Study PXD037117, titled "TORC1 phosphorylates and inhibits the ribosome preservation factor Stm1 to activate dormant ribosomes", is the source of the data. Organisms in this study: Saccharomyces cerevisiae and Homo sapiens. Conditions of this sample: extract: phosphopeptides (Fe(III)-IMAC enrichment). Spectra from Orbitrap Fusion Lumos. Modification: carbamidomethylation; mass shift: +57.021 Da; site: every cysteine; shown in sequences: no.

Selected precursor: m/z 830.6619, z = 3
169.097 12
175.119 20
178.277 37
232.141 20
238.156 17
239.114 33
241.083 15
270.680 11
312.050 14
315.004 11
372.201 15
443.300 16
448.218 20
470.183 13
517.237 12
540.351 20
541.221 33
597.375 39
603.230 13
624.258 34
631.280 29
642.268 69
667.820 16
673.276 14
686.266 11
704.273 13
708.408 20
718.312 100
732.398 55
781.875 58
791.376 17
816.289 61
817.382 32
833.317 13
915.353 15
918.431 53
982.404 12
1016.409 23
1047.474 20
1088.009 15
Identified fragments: 175.12 y1 +R | 232.14 y2 +G | 448.22 y4 +SE | 816.29 y7 +SNS(ph) | 915.35 y8 +V | 1016.41 y9 +T | 239.11 b2 +TH | 470.18 b4 +CA | 541.22 b5 +A | 642.27 b6 +T | 673.28 b13 2+ | 517.24 y5-H3PO4 | 631.28 y6-H3PO4 | 718.31 y7-H3PO4 | 817.38 y8-H3PO4 | 918.43 y9-H3PO4 | 1047.47 y10-H3PO4 | 624.26 b6-H2O | 982.40 b10-H2O | 603.23 int(PSSSED)
Possible sequences:
1) THCAATPSSSEDTETVSNS(ph)SEGR - 90%
2) THCAATPSSSEDTETVSNSS(ph)EGR - 10%
The fragments leave the site open.
Molecular formula: C92H149N30O47PS; Monoisotopic mass: 2488.9650 Da; Precursor mass error: -0.4 ppm; Measured neutral mass: 2488.964 Da; Stretches of unproven order: T1-H2, C3-A4, P7-T13, S17-S19, S20-E21